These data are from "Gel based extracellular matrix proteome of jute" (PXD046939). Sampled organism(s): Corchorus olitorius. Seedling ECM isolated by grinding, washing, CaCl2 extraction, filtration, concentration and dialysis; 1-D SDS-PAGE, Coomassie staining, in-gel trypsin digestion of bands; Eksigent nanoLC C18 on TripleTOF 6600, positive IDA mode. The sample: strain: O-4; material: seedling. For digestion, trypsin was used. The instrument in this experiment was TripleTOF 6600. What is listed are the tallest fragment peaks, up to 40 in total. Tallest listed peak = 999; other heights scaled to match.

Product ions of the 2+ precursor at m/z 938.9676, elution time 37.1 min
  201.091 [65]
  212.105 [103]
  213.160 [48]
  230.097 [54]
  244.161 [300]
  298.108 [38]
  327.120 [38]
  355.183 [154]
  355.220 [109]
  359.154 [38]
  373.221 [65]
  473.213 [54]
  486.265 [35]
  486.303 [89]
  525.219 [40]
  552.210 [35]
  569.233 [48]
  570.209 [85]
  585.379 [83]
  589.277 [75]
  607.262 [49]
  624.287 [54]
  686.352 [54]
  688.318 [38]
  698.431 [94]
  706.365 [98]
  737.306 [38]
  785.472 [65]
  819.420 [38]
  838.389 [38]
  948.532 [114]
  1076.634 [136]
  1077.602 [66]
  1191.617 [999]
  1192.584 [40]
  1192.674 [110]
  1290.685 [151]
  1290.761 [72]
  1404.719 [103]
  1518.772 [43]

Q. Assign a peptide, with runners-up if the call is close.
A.
* ASAENNVDGAYSLVLEPK	0.99

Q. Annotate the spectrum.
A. b3-H2O = 212.105, internal LV = 213.160, y2 = 244.161, y3-H2O = 355.183, b4 = 359.154, y3 = 373.221, b5 = 473.213, y4 = 486.303, b6-H2O = 569.233, b6-NH3 = 570.209, y5 = 585.379, y6 = 698.431, y7 = 785.472, y8 = 948.532, y10 = 1076.634, y11 = 1191.617, y12 = 1290.685, y13 = 1404.719, y14 = 1518.772

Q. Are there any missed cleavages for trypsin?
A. Count: 0.

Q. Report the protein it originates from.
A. Bulb-type lectin domain-containing protein (COLO4_17557, A0A1R3JCB5), residues 187 to 204.

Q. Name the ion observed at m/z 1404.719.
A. The signal at m/z 1404.719 corresponds to y13, namely the last 13 residues (NVDGAYSLVLEPK), charge 1+.